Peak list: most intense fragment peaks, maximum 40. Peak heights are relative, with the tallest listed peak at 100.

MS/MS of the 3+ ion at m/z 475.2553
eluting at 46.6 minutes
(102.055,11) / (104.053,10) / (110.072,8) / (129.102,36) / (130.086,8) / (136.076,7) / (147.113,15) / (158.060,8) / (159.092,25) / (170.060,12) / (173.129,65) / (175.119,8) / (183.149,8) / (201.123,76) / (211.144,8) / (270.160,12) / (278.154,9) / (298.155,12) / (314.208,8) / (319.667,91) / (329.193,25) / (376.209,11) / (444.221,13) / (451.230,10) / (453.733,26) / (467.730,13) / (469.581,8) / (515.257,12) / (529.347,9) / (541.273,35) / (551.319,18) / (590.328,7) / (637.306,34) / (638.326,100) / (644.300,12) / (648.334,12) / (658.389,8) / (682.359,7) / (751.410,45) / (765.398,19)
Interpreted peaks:
648.334 → y11 2+
102.055 → imm(E)
529.347 → y5
658.389 → y6
175.119 → y1
110.072 → imm(H)
469.581 → p-NH3 3+
Peptide call: KLEEHEEALLGR
Chance of being right: 90%
Molecular formula: C61H102N18O21
Intensity explained: 7%
Cleavages seen: 4 of 11
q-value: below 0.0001
From protein: Golgb1 protein (Golgb1, B2RWW2)
Residues: 268-279
Species: Mus musculus
Neutral mass: 1422.744 Da
Residues the ladder does not order: L2-E6, A8-G11
Another precursor seems to contribute: SRAEAETMYQIK (3+, m/z 476.24): y1 147.113, b4 444.221, b5 515.257, y4 551.319, b6 644.300, y5 682.359

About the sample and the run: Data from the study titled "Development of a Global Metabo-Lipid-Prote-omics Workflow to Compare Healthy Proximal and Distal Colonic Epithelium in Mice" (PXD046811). The analysed material came from Mus musculus. Enzyme: trypsin. The mass spectrometer used was Q Exactive HF-X, with HCD as the fragmentation method.